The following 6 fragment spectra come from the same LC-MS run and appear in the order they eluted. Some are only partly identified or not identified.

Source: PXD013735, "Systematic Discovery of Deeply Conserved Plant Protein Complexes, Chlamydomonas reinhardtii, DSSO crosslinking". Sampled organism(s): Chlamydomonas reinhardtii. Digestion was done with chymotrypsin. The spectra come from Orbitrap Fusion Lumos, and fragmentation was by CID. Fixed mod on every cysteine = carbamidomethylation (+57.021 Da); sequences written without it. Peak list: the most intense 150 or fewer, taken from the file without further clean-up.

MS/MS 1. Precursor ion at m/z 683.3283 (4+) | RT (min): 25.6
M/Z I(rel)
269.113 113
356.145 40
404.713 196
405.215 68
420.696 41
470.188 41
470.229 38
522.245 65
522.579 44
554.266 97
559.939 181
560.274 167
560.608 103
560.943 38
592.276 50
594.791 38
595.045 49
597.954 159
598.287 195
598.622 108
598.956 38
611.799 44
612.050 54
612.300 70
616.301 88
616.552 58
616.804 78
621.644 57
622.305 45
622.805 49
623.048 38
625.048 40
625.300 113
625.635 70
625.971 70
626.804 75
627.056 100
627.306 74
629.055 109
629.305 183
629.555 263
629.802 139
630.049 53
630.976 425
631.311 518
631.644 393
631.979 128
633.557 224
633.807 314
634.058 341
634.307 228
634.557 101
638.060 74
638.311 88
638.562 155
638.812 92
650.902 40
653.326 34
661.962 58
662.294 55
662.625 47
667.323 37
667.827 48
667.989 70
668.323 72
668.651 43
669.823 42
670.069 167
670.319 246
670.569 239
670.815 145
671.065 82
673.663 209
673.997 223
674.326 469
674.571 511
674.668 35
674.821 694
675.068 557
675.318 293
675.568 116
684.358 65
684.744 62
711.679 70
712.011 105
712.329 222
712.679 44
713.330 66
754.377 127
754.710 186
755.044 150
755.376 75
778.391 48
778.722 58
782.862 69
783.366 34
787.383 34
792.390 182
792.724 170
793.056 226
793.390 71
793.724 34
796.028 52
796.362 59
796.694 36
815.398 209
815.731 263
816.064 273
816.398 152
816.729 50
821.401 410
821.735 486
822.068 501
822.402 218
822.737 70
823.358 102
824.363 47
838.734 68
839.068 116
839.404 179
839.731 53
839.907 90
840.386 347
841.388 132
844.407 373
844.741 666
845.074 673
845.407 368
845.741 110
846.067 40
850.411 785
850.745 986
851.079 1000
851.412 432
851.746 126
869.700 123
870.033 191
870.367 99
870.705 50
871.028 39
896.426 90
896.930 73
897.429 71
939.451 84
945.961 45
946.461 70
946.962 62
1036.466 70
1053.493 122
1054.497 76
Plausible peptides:
1. RGRM[Oxidation]STKEVDEQMLNVQNKNSSY (prob. 0.75)
2. RGRMSTKEVDEQM[Oxidation]LNVQNKNSSY (prob. 0.20)
Precursor neutral mass: 2729.284 Da
What each peak is (best match): 269.113 (y2) | 356.145 (y3) | 420.696 (y7²⁺) | 470.188 (y4) | 470.229 (y8²⁺) | 522.245 (b13³⁺) | 522.579 (b13³⁺ isotope) | 559.939 (b14³⁺) | 560.274 (b14³⁺ isotope) | 560.608 (b14³⁺ 2nd isotope) | 560.943 (b14³⁺ 3rd isotope) | 597.954 (b15³⁺) | 598.287 (y5) | 630.049 (y21⁴⁺) | 630.976 (b16³⁺) | 631.311 (b16³⁺ isotope) | 631.644 (b16³⁺ 2nd isotope) | 631.979 (b16³⁺ 3rd isotope) | 673.663 (b17³⁺) | 673.997 (b17³⁺ isotope) | 674.326 (b17³⁺ 2nd isotope) | 711.679 (b18³⁺) | 712.011 (b18³⁺ isotope) | 712.329 (y6) | 713.330 (y6 isotope) | 754.377 (b19³⁺) | 754.710 (b19³⁺ isotope) | 755.044 (b19³⁺ 2nd isotope) | 755.376 (b19³⁺ 3rd isotope) | 782.862 (b13²⁺) | 783.366 (b13²⁺ isotope) | 792.390 (b20³⁺) | 792.724 (b20³⁺ isotope) | 793.056 (b20³⁺ 2nd isotope) | 793.390 (b20³⁺ 3rd isotope) | 821.401 (b21³⁺) | 821.735 (b21³⁺ isotope) | 822.068 (b21³⁺ 2nd isotope) | 822.402 (b21³⁺ 3rd isotope) | 823.358 (y7-NH3) | 824.363 (y7-NH3 isotope) | 840.386 (y7) | 841.388 (y7 isotope) | 850.411 (b22³⁺) | 850.745 (b22³⁺ isotope) | 851.079 (b22³⁺ 2nd isotope) | 851.412 (b22³⁺ 3rd isotope) | 896.426 (b15²⁺) | 896.930 (b15²⁺ isotope) | 897.429 (b15²⁺ 2nd isotope) | 939.451 (y8) | 945.961 (b16²⁺) | 946.461 (b16²⁺ isotope) | 946.962 (b16²⁺ 2nd isotope) | 1036.466 (y9-NH3) | 1053.493 (y9) | 1054.497 (y9 isotope)

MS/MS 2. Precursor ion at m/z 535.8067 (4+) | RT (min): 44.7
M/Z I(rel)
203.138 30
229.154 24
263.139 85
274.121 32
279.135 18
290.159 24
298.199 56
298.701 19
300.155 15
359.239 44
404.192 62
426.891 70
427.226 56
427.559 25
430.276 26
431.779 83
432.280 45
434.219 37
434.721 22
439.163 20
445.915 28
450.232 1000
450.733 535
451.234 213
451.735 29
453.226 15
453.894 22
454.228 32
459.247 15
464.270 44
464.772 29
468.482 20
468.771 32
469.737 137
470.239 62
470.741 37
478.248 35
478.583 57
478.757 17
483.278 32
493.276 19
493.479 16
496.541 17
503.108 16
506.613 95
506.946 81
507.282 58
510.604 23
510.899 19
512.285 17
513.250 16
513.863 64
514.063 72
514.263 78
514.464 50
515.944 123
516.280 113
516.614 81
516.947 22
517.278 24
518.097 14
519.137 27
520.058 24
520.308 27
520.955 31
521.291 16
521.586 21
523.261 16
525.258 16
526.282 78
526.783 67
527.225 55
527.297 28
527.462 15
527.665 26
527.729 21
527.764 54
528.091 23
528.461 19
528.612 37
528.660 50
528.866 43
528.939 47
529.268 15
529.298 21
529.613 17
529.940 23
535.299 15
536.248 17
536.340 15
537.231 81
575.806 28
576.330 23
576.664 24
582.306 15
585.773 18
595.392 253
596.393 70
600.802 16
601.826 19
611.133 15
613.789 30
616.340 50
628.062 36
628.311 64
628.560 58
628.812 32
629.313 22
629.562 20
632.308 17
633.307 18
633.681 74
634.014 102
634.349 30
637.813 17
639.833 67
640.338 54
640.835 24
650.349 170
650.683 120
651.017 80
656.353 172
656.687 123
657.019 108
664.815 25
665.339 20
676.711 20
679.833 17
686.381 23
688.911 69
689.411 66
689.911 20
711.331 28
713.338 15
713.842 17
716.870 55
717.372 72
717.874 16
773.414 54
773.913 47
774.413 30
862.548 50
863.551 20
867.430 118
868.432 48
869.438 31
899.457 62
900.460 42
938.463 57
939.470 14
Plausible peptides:
1. LKGDLNKM[Oxidation]PHQPGIPRLPL (prob. 0.99)
Modifications: oxidation on M8; Elemental formula: C96H162N28O25S; Precursor mass error: -0.5 ppm; Precursor neutral mass: 2139.198 Da; Residues whose order the peaks leave open: L1-K2, G3-D4, L5-K7, M8-H10, P15-L17, P18-L19
What each peak is: 229.154 (y2) | 298.199 (y5²⁺) | 298.701 (y5²⁺ isotope) | 426.891 (b11³⁺) | 427.226 (b11³⁺ isotope) | 427.559 (b11³⁺ 2nd isotope) | 431.779 (y8²⁺) | 432.280 (y8²⁺ isotope) | 450.232 (b8-NH3²⁺) | 450.733 (b8-NH3²⁺ isotope) | 451.234 (b8-NH3²⁺ 2nd isotope) | 451.735 (b8-NH3²⁺ 3rd isotope) | 459.247 (b12³⁺) | 478.248 (b13³⁺) | 478.583 (b13³⁺ isotope) | 515.944 (b14³⁺) | 516.280 (b14³⁺ isotope) | 516.614 (b14³⁺ 2nd isotope) | 516.947 (b14³⁺ 3rd isotope) | 575.806 (b10²⁺) | 576.330 (y15³⁺) | 576.664 (y15³⁺ isotope) | 595.392 (y5) | 596.393 (y5 isotope) | 633.681 (y17³⁺) | 634.014 (y17³⁺ isotope) | 634.349 (y17³⁺ 2nd isotope) | 639.833 (b11²⁺) | 640.338 (b11²⁺ isotope) | 640.835 (b11²⁺ 2nd isotope) | 686.381 (y12²⁺) | 716.870 (b13²⁺) | 717.372 (b13²⁺ isotope) | 717.874 (b13²⁺ 2nd isotope) | 773.414 (b14²⁺) | 773.913 (b14²⁺ isotope) | 774.413 (b14²⁺ 2nd isotope) | 862.548 (y8) | 863.551 (y8 isotope) | 899.457 (b8-NH3) | 900.460 (b8-NH3 isotope)

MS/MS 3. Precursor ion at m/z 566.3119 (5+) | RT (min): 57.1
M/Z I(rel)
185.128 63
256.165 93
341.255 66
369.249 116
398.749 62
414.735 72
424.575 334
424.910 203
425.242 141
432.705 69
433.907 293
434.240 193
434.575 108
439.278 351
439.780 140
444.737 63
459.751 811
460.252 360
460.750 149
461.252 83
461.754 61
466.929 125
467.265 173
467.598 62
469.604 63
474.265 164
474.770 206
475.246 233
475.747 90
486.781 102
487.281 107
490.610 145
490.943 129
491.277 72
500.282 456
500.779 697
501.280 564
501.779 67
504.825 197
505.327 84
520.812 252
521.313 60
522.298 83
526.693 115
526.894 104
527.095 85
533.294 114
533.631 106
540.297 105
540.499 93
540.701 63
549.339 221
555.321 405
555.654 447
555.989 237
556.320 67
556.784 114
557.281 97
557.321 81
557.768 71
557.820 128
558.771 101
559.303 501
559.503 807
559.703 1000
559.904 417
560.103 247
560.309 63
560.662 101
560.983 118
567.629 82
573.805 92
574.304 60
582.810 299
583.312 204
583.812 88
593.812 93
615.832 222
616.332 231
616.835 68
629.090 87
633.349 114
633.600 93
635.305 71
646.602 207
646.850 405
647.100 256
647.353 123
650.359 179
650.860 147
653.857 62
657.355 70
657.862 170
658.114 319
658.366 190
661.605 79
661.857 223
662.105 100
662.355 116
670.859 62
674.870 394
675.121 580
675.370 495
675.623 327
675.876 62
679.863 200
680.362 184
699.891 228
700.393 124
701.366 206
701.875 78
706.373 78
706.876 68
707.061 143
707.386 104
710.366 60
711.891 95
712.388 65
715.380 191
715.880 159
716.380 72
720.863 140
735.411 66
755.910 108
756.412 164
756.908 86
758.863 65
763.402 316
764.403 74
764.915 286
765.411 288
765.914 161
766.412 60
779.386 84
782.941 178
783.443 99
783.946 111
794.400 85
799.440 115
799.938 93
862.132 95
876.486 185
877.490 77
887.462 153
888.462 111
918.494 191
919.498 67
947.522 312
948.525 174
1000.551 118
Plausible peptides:
1. LAGVREVKDM[Oxidation]AIVAQTGLGAARSHVVY (prob. 0.60)
Precursor neutral mass: 2826.523 Da
What each peak is: 185.128 (b2) | 433.907 (b12³⁺) | 434.240 (b12³⁺ isotope) | 434.575 (b12³⁺ 2nd isotope) | 466.929 (b13³⁺) | 467.265 (b13³⁺ isotope) | 467.598 (b13³⁺ 2nd isotope) | 490.610 (b14³⁺) | 490.943 (b14³⁺ isotope) | 491.277 (b14³⁺ 2nd isotope) | 533.294 (b15³⁺) | 533.631 (b15³⁺ isotope) | 593.812 (b11²⁺) | 615.832 (y12²⁺) | 616.332 (y12²⁺ isotope) | 616.835 (y12²⁺ 2nd isotope) | 650.359 (b12²⁺) | 650.860 (b12²⁺ isotope) | 670.859 (y13-H2O²⁺) | 679.863 (y13²⁺) | 680.362 (y13²⁺ isotope) | 699.891 (b13²⁺) | 700.393 (b13²⁺ isotope) | 706.373 (y14-H2O²⁺) | 706.876 (y14-H2O²⁺ isotope) | 715.380 (y14²⁺) | 715.880 (y14²⁺ isotope) | 716.380 (y14²⁺ 2nd isotope) | 735.411 (b14²⁺) | 755.910 (y15-H2O²⁺) | 756.412 (y15-H2O²⁺ isotope) | 756.908 (y15-H2O²⁺ 2nd isotope) | 764.915 (y15²⁺) | 765.411 (y15²⁺ isotope) | 765.914 (y15²⁺ 2nd isotope) | 766.412 (y15²⁺ 3rd isotope) | 799.440 (b15²⁺) | 799.938 (b15²⁺ isotope)

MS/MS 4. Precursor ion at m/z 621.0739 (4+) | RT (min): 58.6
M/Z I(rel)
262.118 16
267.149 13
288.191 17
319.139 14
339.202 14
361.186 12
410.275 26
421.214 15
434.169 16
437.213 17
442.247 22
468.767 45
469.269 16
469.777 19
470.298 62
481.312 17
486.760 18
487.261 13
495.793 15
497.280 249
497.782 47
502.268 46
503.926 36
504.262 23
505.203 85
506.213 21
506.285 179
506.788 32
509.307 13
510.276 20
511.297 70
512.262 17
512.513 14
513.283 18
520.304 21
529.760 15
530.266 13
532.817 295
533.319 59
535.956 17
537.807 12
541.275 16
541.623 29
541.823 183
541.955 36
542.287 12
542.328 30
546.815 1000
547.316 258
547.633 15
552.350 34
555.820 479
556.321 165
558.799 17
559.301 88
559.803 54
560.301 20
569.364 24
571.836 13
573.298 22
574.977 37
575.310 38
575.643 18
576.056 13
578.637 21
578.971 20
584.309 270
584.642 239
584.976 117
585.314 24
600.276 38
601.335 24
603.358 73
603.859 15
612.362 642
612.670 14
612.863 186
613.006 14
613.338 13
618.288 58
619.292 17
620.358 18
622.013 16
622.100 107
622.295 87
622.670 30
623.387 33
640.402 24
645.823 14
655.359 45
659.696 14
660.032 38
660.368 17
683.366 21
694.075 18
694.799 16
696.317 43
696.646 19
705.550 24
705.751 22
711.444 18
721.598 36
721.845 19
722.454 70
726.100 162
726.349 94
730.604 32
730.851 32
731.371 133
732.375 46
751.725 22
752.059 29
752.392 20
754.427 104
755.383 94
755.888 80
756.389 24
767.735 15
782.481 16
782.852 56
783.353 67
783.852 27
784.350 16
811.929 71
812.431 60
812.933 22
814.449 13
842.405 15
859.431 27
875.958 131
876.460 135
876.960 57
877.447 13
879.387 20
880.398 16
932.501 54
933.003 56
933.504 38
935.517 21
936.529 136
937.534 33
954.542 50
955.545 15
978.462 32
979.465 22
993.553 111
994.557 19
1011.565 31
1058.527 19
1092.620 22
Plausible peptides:
1. VEKYVEEPRHIEIQIIADHY (prob. 0.99)
Modifications: none; Elemental formula: C113H173N29O34; Precursor mass error: -1.4 ppm; Precursor neutral mass: 2480.266 Da; Residues whose order the peaks leave open: V1-E2, K3-E6, E7-E12, H19-Y20
What each peak is: 319.139 (y2) | 339.202 (b3-H2O) | 421.214 (y7-H2O²⁺) | 434.169 (y3) | 486.760 (y8²⁺) | 487.261 (y8²⁺ isotope) | 502.268 (b4-H2O) | 503.926 (b12³⁺) | 504.262 (b12³⁺ isotope) | 505.203 (y4) | 541.623 (b13³⁺) | 541.955 (b13³⁺ isotope) | 542.287 (b13³⁺ 2nd isotope) | 578.637 (y14³⁺) | 578.971 (y14³⁺ isotope) | 584.309 (b14³⁺) | 584.642 (b14³⁺ isotope) | 584.976 (b14³⁺ 2nd isotope) | 585.314 (b14³⁺ 3rd isotope) | 600.276 (y5-H2O) | 601.335 (b5-H2O) | 618.288 (y5) | 619.292 (y5 isotope) | 659.696 (b16³⁺) | 731.371 (y6) | 732.375 (y6 isotope) | 751.725 (y18³⁺) | 752.059 (y18³⁺ isotope) | 752.392 (y18³⁺ 2nd isotope) | 755.383 (b12²⁺) | 755.888 (b12²⁺ isotope) | 756.389 (b12²⁺ 2nd isotope) | 811.929 (b13²⁺) | 812.431 (b13²⁺ isotope) | 812.933 (b13²⁺ 2nd isotope) | 842.405 (y7-NH3) | 859.431 (y7) | 875.958 (b14²⁺) | 876.460 (b14²⁺ isotope) | 876.960 (b14²⁺ 2nd isotope) | 932.501 (b15²⁺) | 933.003 (b15²⁺ isotope) | 933.504 (b15²⁺ 2nd isotope)

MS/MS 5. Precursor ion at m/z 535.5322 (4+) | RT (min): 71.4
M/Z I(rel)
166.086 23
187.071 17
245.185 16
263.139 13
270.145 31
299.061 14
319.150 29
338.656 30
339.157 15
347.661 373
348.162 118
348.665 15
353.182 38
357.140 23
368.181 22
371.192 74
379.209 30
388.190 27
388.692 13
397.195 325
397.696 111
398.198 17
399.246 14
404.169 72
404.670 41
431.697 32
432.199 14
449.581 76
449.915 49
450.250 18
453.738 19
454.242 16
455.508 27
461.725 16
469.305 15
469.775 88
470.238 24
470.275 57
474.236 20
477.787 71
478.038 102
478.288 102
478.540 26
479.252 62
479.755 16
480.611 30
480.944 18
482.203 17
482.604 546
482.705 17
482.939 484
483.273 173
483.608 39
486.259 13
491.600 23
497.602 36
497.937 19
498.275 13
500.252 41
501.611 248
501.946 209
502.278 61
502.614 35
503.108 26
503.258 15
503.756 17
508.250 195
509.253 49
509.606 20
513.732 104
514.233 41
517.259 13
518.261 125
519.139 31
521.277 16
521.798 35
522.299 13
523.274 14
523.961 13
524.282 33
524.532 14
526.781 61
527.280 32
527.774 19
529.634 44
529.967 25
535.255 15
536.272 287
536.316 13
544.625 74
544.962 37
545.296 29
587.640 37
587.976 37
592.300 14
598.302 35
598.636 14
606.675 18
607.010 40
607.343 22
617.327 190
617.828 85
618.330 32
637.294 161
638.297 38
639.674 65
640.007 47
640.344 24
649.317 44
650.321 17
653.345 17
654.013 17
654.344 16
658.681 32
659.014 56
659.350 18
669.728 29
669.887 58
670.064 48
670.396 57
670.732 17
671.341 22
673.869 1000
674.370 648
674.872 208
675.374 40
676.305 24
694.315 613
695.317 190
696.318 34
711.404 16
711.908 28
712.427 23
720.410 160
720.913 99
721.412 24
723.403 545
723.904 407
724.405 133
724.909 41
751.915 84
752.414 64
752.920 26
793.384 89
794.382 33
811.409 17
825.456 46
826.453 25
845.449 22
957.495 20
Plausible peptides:
1. KYLEDIRSEVLVGEERGF (prob. 0.99)
Modifications: none; Elemental formula: C95H151N25O31; Precursor mass error: -0.5 ppm; Precursor neutral mass: 2138.100 Da; Residues whose order the peaks leave open: K1-D5, I6-V10
What each peak is: 166.086 (y1) | 187.071 (GE internal) | 319.150 (y5²⁺) | 338.656 (y6-H2O²⁺) | 339.157 (y6-H2O²⁺ isotope) | 347.661 (y6²⁺) | 348.162 (y6²⁺ isotope) | 348.665 (y6²⁺ 2nd isotope) | 379.209 (y3) | 388.190 (y7-H2O²⁺) | 388.692 (y7-H2O²⁺ isotope) | 397.195 (y7²⁺) | 397.696 (y7²⁺ isotope) | 398.198 (y7²⁺ 2nd isotope) | 449.581 (b11³⁺) | 449.915 (b11³⁺ isotope) | 450.250 (b11³⁺ 2nd isotope) | 453.738 (y8²⁺) | 454.242 (y8²⁺ isotope) | 482.604 (b12³⁺) | 482.939 (b12³⁺ isotope) | 483.273 (b12³⁺ 2nd isotope) | 483.608 (b12³⁺ 3rd isotope) | 497.602 (y13³⁺) | 497.937 (y13³⁺ isotope) | 498.275 (y13³⁺ 2nd isotope) | 501.611 (b13³⁺) | 501.946 (b13³⁺ isotope) | 502.278 (b13³⁺ 2nd isotope) | 502.614 (b13³⁺ 3rd isotope) | 508.250 (y4) | 509.253 (y4 isotope) | 544.625 (b14³⁺) | 544.962 (b14³⁺ isotope) | 545.296 (b14³⁺ 2nd isotope) | 587.640 (b15³⁺) | 587.976 (b15³⁺ isotope) | 617.327 (b10²⁺) | 617.828 (b10²⁺ isotope) | 618.330 (b10²⁺ 2nd isotope) | 637.294 (y5) | 638.297 (y5 isotope) | 639.674 (b16³⁺) | 640.007 (b16³⁺ isotope) | 640.344 (b16³⁺ 2nd isotope) | 649.317 (b5) | 650.321 (b5 isotope) | 658.681 (b17³⁺) | 659.014 (b17³⁺ isotope) | 659.350 (b17³⁺ 2nd isotope) | 673.869 (b11²⁺) | 674.370 (b11²⁺ isotope) | 674.872 (b11²⁺ 2nd isotope) | 675.374 (b11²⁺ 3rd isotope) | 676.305 (y6-H2O) | 694.315 (y6) | 695.317 (y6 isotope) | 696.318 (y6 2nd isotope) | 723.403 (b12²⁺) | 723.904 (b12²⁺ isotope) | 724.405 (b12²⁺ 2nd isotope) | 724.909 (b12²⁺ 3rd isotope) | 751.915 (b13²⁺) | 752.414 (b13²⁺ isotope) | 752.920 (b13²⁺ 2nd isotope) | 793.384 (y7) | 794.382 (y7 isotope)

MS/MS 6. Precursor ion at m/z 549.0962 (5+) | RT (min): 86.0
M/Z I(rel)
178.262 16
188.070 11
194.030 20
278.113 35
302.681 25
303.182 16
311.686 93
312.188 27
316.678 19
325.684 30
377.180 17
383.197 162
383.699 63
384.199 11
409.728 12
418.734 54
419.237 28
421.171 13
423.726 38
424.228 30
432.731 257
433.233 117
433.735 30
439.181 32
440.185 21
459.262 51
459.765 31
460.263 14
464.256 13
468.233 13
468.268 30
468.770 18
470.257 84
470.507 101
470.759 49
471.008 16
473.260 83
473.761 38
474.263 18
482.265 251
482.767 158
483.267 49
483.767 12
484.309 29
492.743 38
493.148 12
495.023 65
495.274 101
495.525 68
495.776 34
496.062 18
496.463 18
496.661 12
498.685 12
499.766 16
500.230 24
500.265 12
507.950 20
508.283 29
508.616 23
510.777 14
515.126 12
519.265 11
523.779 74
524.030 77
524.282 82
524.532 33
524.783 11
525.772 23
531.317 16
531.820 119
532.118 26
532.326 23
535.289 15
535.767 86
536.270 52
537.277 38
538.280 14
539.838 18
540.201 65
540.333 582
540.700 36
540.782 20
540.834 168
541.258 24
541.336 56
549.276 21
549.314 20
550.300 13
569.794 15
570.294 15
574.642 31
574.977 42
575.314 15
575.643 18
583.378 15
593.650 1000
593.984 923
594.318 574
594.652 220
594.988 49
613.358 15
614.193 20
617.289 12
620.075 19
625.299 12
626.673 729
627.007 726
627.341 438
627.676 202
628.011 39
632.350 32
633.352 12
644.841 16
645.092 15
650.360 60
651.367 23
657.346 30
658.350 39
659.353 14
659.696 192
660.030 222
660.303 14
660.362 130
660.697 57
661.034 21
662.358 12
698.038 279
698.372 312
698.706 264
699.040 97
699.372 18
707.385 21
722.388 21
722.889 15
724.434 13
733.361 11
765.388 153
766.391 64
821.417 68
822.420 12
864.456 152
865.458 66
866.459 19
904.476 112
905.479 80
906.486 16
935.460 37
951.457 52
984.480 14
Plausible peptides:
1. AIHGASIDVVGAEAKAIAETLRTREY (prob. 0.90)
Modifications: none; Elemental formula: C119H197N35O39; Precursor mass error: -2.2 ppm; Precursor neutral mass: 2740.445 Da; Residues whose order the peaks leave open: A1-I7, A12-E13, A14-I17, A18-Y26
What each peak is: 316.678 (b7-H2O²⁺) | 325.684 (b7²⁺) | 383.197 (b8²⁺) | 383.699 (b8²⁺ isotope) | 384.199 (b8²⁺ 2nd isotope) | 423.726 (b9-H2O²⁺) | 424.228 (b9-H2O²⁺ isotope) | 432.731 (b9²⁺) | 433.233 (b9²⁺ isotope) | 433.735 (b9²⁺ 2nd isotope) | 473.260 (b10-H2O²⁺) | 473.761 (b10-H2O²⁺ isotope) | 474.263 (b10-H2O²⁺ 2nd isotope) | 482.265 (b10²⁺) | 482.767 (b10²⁺ isotope) | 483.267 (b10²⁺ 2nd isotope) | 483.767 (b10²⁺ 3rd isotope) | 507.950 (y13³⁺) | 508.283 (y13³⁺ isotope) | 508.616 (y13³⁺ 2nd isotope) | 510.777 (b11²⁺) | 519.265 (b6-H2O) | 569.794 (y9²⁺) | 570.294 (y9²⁺ isotope) | 574.642 (y15³⁺) | 574.977 (y15³⁺ isotope) | 575.314 (y15³⁺ 2nd isotope) | 575.643 (y15³⁺ 3rd isotope) | 593.650 (y16³⁺) | 593.984 (y16³⁺ isotope) | 594.318 (y16³⁺ 2nd isotope) | 594.652 (y16³⁺ 3rd isotope) | 626.673 (y17³⁺) | 627.007 (y17³⁺ isotope) | 627.341 (y17³⁺ 2nd isotope) | 627.676 (y17³⁺ 3rd isotope) | 632.350 (b7-H2O) | 633.352 (b7-H2O isotope) | 650.360 (b7) | 651.367 (b7 isotope) | 659.696 (y18³⁺) | 660.030 (y18³⁺ isotope) | 660.362 (y18³⁺ 2nd isotope) | 660.697 (y18³⁺ 3rd isotope) | 698.038 (y19³⁺) | 698.372 (y19³⁺ isotope) | 698.706 (y19³⁺ 2nd isotope) | 699.040 (y19³⁺ 3rd isotope) | 765.388 (b8) | 766.391 (b8 isotope) | 864.456 (b9) | 865.458 (b9 isotope) | 866.459 (b9 2nd isotope)